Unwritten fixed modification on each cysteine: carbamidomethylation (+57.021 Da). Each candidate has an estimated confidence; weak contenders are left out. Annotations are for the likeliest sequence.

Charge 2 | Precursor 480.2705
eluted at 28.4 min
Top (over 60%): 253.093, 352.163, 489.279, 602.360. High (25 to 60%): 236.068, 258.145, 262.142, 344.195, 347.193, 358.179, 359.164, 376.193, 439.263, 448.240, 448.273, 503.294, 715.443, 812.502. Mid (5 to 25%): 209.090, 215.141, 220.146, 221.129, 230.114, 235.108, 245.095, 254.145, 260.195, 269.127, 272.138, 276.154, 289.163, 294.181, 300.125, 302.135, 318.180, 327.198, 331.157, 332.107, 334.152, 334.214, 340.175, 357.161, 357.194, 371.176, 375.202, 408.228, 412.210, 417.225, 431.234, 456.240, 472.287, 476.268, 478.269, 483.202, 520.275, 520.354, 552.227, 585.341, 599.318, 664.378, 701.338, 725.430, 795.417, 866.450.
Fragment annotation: 289.16 is y2; 376.19 is y3; 489.28 is y4; 602.36 is y5; 715.44 is y6; 812.50 is y7; 245.10 is b2; 358.18 is b3; 272.14 is y2-NH3; 359.16 is y3-NH3; 585.34 is y5-NH3; 294.18 is b3-CH4SO; 340.18 is b3-H2O; 448.27 is precursor-CH4SO++
Likeliest peptide: M[+15.9949]PLLISNR
Posterior probability: 99%
Elemental formula: C41H74N12O12S
Monoisotopic mass: 958.5270 Da
Matched intensity: 32%
Bonds covered: 6 of 7
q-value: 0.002
Precursor neutral mass: 958.526 Da
Order not fixed by the main ion series: N7-R8

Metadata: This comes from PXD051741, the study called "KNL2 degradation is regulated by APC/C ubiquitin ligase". Species sampled: Arabidopsis thaliana. Recorded for this sample: extract: IgG bead affinity purification, in-gel tryptic digest. Protein cleavage by trypsin. The mass spectrometer used for acquisition was maXis.